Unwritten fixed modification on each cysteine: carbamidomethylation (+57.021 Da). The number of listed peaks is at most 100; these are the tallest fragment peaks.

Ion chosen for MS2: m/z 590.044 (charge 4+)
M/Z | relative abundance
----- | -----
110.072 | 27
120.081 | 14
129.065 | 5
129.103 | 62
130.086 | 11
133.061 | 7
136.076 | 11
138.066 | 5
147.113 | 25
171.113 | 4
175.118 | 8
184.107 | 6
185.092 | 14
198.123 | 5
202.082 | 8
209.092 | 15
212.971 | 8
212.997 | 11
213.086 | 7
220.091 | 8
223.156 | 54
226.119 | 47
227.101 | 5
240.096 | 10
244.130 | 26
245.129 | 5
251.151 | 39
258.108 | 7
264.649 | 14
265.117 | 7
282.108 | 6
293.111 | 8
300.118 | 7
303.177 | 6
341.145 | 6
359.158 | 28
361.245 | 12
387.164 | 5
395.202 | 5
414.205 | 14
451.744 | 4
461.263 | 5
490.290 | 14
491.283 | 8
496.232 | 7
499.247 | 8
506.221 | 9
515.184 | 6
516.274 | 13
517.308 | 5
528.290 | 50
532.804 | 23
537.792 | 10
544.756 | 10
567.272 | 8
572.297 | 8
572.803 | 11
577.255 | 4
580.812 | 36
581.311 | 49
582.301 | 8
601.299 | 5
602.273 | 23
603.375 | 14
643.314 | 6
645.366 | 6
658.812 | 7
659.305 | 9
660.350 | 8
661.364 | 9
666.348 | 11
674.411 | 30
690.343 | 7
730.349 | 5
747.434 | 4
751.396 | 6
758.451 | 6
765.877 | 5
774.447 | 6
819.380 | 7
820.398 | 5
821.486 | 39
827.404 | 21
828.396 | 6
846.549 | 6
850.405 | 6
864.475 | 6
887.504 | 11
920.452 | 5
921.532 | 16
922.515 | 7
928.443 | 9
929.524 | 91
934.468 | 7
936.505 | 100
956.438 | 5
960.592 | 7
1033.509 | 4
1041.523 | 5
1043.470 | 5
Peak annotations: 175.12 (y1+ +R) | 303.18 (y2+ +Q) | 528.29 (y4+ +PQ) | 264.65 (y4++) | 643.31 (y5+ +D) | 730.35 (y6+ +S) | 827.40 (y7+ +P) | 414.21 (y7++) | 928.44 (y8+ +T) | 1041.52 (y9+ +I) | 213.09 (b2+ +DP) | 300.12 (b3+ +S) | 602.27 (b11++) | 658.81 (b12++ +I) | 765.88 (b14++ +IT) | 282.11 (b3-H2O+) | 185.09 (a2+) | 110.07 (immonium H)
First choice: DPSDPDRPSVHIITPSDPQQR - 99%
Modified residues: none; Chemical formula: C99H157N31O36; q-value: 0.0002; From protein: Kynureninase (kynu, A0A0R4IQY2); Residues: 371-391; Precursor neutral mass: 2356.147 Da; Residues the ladder does not order: D1-P2, D4-H11, P18-Q19
Apparently also in the isolation window: DKDFAIETIK [z=2] - 147.11 (y1+) | 244.13 (b2+) | 359.16 (b3+) | 361.25 (y3+) | 506.22 (b4+) | 674.41 (y6+) | 690.34 (b6+) | 936.51 (y8+)

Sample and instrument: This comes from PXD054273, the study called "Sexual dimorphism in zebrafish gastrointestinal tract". Source organism: Danio rerio. Sample details: material: gastrointestinal tract. Cleavage enzyme: trypsin. Spectra were acquired by HCD fragmentation; the instrument was Q Exactive HF.